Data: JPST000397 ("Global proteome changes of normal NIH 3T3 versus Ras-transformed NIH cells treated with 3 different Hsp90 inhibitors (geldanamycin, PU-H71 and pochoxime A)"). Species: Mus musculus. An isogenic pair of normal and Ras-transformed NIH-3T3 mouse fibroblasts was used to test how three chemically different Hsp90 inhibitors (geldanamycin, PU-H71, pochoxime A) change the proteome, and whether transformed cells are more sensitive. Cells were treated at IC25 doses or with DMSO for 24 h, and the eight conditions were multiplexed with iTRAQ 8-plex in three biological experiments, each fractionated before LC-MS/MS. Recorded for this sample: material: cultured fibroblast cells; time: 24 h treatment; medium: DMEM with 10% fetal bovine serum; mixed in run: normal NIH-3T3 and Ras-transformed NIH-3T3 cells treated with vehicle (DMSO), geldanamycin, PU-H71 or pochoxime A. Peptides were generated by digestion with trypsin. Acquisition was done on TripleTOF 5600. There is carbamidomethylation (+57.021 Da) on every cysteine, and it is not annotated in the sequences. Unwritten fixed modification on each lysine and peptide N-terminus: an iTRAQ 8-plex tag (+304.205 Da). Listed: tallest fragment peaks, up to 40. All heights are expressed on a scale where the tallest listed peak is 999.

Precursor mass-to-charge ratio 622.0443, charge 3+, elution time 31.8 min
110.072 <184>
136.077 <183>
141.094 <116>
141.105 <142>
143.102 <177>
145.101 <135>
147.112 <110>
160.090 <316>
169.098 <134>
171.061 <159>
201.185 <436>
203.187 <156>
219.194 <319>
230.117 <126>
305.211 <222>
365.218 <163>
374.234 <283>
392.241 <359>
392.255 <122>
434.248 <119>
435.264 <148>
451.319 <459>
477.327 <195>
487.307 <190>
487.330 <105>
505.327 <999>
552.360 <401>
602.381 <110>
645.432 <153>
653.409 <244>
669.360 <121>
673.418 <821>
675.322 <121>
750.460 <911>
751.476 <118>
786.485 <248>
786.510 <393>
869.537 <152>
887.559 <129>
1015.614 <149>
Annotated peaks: y1 +K = 451.319, y2 +T = 552.360, y3 +T = 653.409, y4 +P = 750.460, b1 +S = 392.241, b2 +L = 505.327, b3 +P = 602.381, b4 +A = 673.418, b5 +L = 786.510, b6 +T = 887.559, b7 +Q = 1015.614, b6-H2O = 869.537, a2 = 477.327, int(PA) = 169.098, cleaved tag = 305.211
Possible sequences:
- SLPALTQVPTTK (high, 99%)
PTMs: only the fixed ones | Matched intensity: 56% | Stretches of unproven order: none